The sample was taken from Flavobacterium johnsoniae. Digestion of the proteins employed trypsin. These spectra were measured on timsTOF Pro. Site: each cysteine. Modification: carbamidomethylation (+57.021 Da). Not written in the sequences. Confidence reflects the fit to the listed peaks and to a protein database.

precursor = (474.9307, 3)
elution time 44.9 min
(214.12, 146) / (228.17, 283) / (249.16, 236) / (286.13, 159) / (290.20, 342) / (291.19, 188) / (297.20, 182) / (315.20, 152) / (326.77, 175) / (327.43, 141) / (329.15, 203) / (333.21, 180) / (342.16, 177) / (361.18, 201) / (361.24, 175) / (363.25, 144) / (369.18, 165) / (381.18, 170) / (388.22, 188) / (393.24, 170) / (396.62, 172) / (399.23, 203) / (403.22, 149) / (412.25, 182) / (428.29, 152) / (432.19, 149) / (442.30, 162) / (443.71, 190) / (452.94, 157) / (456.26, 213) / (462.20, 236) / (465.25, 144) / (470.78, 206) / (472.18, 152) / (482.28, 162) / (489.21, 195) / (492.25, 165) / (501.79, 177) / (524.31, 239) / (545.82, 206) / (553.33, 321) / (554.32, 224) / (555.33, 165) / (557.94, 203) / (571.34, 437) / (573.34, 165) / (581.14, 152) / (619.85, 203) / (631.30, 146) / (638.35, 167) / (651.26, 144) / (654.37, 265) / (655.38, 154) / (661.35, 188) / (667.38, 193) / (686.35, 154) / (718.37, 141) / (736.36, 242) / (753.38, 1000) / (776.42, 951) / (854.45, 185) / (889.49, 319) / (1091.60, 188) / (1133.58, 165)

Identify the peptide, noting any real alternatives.
#1 VKEITVDNYLTK, probability 99%

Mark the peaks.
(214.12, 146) unknown / (228.17, 283) b2 / (249.16, 236) unknown / (286.13, 159) unknown / (290.20, 342) unknown / (291.19, 188) unknown / (297.20, 182) unknown / (315.20, 152) unknown / (326.77, 175) unknown / (327.43, 141) unknown / (329.15, 203) int VDN / (333.21, 180) unknown / (342.16, 177) unknown / (361.18, 201) unknown / (361.24, 175) y3 / (363.25, 144) unknown / (369.18, 165) unknown / (381.18, 170) unknown / (388.22, 188) unknown / (393.24, 170) unknown / (396.62, 172) unknown / (399.23, 203) unknown / (403.22, 149) unknown / (412.25, 182) unknown / (428.29, 152) unknown / (432.19, 149) unknown / (442.30, 162) unknown / (443.71, 190) unknown / (452.94, 157) unknown / (456.26, 213) unknown / (462.20, 236) unknown / (465.25, 144) unknown / (470.78, 206) unknown / (472.18, 152) unknown / (482.28, 162) unknown / (489.21, 195) unknown / (492.25, 165) int NYLT / (501.79, 177) unknown / (524.31, 239) y4 / (545.82, 206) unknown / (553.33, 321) b5-18 / (554.32, 224) b5-17 / (555.33, 165) unknown / (557.94, 203) unknown / (571.34, 437) b5 / (573.34, 165) unknown / (581.14, 152) unknown / (619.85, 203) unknown / (631.30, 146) unknown / (638.35, 167) y5 / (651.26, 144) unknown / (654.37, 265) unknown / (655.38, 154) unknown / (661.35, 188) unknown / (667.38, 193) unknown / (686.35, 154) unknown / (718.37, 141) unknown / (736.36, 242) y6-17 / (753.38, 1000) y6 / (776.42, 951) unknown / (854.45, 185) unknown / (889.49, 319) unknown / (1091.60, 188) unknown / (1133.58, 165) unknown